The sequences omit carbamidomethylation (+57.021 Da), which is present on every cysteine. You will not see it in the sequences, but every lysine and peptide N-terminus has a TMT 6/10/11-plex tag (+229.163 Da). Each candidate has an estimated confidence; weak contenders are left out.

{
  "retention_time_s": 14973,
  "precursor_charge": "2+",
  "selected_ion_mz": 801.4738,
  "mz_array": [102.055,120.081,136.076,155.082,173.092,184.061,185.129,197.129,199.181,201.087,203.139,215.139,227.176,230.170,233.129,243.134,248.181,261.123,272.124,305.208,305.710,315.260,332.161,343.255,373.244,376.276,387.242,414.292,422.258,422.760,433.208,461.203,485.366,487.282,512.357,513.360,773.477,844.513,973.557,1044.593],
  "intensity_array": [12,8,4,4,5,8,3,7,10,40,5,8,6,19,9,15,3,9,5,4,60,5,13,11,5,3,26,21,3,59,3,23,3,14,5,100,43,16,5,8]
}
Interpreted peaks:
E immonium: 102.055
Y immonium: 136.076
y2-H2O: 185.129
y2: 203.139
whole tag: 230.170
internal AEA: 272.124
a1: 315.260
internal PYA: 332.161
b1: 343.255
b2: 414.292
internal PYAE: 461.203
a3: 485.366
b3: 513.360
b5: 773.477
b6: 844.513
b7: 973.557
b8: 1044.593
Peptide call: IAVPYAEALLELA
Confidence: firm, 99%
Alternative assignments: nothing close
Theoretical neutral mass: 1600.9279 Da; Bond coverage: 8 of 12; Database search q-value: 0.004; Protein match: ATP synthase subunit delta, chloroplastic (atpD, Q4G398); Protein positions: 6-18; Taxon: Emiliania huxleyi; Measured neutral mass: 1600.933 Da; Peptide ends: one end was not made by the enzyme; Order taken from the database: P4-Y5, L9-E11, L12-A13

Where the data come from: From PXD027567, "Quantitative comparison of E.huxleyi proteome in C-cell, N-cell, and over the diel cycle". The material is from Emiliania huxleyi. Protease used: trypsin. Precursors were fragmented using HCD; instrument: Q Exactive HF.